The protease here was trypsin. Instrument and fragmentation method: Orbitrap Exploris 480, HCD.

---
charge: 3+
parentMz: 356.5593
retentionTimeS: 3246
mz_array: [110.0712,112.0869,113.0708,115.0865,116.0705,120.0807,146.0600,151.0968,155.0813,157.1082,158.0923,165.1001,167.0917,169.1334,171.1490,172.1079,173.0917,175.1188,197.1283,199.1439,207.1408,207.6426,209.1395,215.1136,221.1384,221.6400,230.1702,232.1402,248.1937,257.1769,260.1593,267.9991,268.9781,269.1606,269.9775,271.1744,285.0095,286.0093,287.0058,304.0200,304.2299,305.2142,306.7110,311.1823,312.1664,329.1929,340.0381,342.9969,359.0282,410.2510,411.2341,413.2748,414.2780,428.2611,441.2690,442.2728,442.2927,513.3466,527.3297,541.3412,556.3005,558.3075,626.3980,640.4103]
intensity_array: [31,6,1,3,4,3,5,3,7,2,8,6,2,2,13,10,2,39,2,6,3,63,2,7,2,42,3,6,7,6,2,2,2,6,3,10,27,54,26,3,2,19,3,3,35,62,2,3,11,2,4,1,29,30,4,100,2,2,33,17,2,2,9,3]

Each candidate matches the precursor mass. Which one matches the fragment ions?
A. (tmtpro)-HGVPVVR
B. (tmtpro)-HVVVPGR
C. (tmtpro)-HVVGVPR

B, peptide (tmtpro)-HVVVPGR.

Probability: 99%
Identified fragments: 175.12 (y1); 232.14 (y2); 329.19 (y3); 165.10 (y3²⁺); 428.26 (y4); 527.33 (y5); 626.40 (y6); 442.27 (b1); 221.64 (b1²⁺); 541.34 (b2); 271.17 (b2²⁺); 640.41 (b3); 157.11 (y1-H2O); 158.09 (y1-NH3); 215.11 (y2-NH3); 311.18 (y3-H2O); 312.17 (y3-NH3); 410.25 (y4-H2O); 411.23 (y4-NH3); 414.28 (a1); 513.35 (a2); 155.08 (internal-PG); 169.13 (internal-VP-CO); 171.15 (internal-VV-CO); 197.13 (internal-VP); 199.14 (internal-VV); 110.07 (imm(H)); 112.09 (imm(R-NH3)); 305.21 (intact tag)